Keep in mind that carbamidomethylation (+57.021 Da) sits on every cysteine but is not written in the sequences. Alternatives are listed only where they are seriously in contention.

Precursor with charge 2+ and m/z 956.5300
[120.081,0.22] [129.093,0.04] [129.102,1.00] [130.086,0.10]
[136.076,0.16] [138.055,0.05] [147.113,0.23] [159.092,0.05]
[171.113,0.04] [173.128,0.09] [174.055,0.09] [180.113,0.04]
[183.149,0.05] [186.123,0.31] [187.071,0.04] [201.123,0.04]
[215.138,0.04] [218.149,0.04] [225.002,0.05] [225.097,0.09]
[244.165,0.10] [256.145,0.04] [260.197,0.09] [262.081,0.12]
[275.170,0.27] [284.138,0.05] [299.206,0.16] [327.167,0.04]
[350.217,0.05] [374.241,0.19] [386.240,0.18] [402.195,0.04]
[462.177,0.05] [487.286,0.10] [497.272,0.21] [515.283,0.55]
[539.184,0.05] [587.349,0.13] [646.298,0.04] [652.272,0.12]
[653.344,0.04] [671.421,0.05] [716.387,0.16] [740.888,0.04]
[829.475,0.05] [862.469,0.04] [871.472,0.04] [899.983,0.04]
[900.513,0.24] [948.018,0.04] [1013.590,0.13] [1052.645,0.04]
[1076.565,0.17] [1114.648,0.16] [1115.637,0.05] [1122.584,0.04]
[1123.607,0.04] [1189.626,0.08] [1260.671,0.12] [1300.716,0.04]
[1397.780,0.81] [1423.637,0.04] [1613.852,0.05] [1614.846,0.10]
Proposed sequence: LGKSEPWTLALENVVGAK
Assignment confidence: 99%
Other possibilities: none close
Calculated mass: 1911.0466 Da; Error: -0.6 ppm; Intensity explained: 71%; Backbone bonds with an ion: 16 of 17; Species: Homo sapiens
Ions assigned: y1-H2O (129.102), y13 (1397.780), b5 (515.283), internal GK (186.123), y3 (275.170), y9 (900.513), y1 (147.113), b5-H2O (497.272), y4 (374.241), b4 (386.240), b3 (299.206), y11 (1114.648), y7 (716.387), y10 (1013.590), y6 (587.349), y1-NH3 (130.086), y15 isotope (1614.846), a5 (487.286), y15 (1613.852), y8 (829.475), internal PW (284.138), imm(W) (159.092), y2 (218.149), internal PW-CO (256.145), internal TL (215.138), internal GKSE (402.195), p-NH3++ (948.018), y17++ (899.983), y12 (1300.716), y16-H2O++ (862.469), y2-NH3 (201.123), b2 (171.113), y16++ (871.472)

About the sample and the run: Species: Homo sapiens. The sample: material: urine; clinical group: healthy; extract: protein fraction (ultrafiltration retentate, digested); fraction: fraction 6; method: LC-MS/MS, Q Exactive. The technique used to fragment the peptides was HCD.